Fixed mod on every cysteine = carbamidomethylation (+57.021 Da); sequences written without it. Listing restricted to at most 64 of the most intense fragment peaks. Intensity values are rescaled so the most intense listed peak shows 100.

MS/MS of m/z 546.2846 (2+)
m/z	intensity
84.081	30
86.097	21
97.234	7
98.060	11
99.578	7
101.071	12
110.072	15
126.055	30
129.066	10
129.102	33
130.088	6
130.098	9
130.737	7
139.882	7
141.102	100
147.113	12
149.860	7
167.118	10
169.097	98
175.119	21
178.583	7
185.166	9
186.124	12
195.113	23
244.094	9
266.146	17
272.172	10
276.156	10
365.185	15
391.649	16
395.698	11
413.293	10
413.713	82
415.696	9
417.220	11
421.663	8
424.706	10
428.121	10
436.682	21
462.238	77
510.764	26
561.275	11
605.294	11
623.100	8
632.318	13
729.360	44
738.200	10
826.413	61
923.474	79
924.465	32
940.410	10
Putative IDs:
* APPPPAGSGGAGR (99%)
Modifications: none
Formula: C46H74N16O15
Calculated monoisotopic mass: 1090.5520 Da
Explained intensity: 62%
Bond coverage: 8 of 12
Measured neutral mass: 1090.555 Da
Assignments: 175.119 -> y1 +R, 417.220 -> y5, 561.275 -> y7 +GS, 632.318 -> y8 +A, 729.360 -> y9 +P, 365.185 -> y9(2+), 826.413 -> y10 +P, 413.713 -> y10(2+), 923.474 -> y11 +P, 462.238 -> y11(2+), 510.764 -> y12(2+) +P, 169.097 -> b2 +AP, 266.146 -> b3 +P, 141.102 -> a2, 101.071 -> int(AG-28), 129.066 -> int(AG), 167.118 -> int(PP-28), 195.113 -> int(PP)

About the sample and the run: Digestion was done with trypsin. Fragmentation was carried out by HCD, with Q Exactive as the instrument.